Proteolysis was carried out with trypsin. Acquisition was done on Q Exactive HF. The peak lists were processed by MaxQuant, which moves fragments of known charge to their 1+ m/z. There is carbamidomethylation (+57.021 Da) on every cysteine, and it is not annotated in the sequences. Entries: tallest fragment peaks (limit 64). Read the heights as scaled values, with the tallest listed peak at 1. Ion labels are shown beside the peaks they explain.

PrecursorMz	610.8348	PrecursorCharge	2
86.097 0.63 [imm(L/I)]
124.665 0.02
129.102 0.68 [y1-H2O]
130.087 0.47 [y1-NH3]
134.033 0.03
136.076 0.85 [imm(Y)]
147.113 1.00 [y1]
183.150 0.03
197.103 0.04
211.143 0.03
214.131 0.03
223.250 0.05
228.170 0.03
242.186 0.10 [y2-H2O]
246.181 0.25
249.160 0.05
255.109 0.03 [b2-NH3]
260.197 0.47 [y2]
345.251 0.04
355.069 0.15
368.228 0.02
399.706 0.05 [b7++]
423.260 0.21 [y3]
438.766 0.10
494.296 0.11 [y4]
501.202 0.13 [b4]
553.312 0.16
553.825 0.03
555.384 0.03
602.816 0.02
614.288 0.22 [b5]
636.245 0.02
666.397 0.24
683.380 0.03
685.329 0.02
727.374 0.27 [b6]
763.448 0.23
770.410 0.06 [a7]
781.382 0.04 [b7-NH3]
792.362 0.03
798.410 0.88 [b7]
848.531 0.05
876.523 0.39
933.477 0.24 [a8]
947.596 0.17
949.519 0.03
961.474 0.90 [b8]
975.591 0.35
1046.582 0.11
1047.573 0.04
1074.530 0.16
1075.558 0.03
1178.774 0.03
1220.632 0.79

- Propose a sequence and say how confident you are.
  * DRNDLIAYLK: high, 99%

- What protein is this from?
  Cytochrome c (BJF96_g4246, A0A2J8FGF0), residues 93 to 102.

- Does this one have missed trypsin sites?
  Uncut after R2; total 1.

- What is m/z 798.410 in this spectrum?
  mz=798.410; ion=b7; description=the first 7 residues (DRNDLIA), charge 1+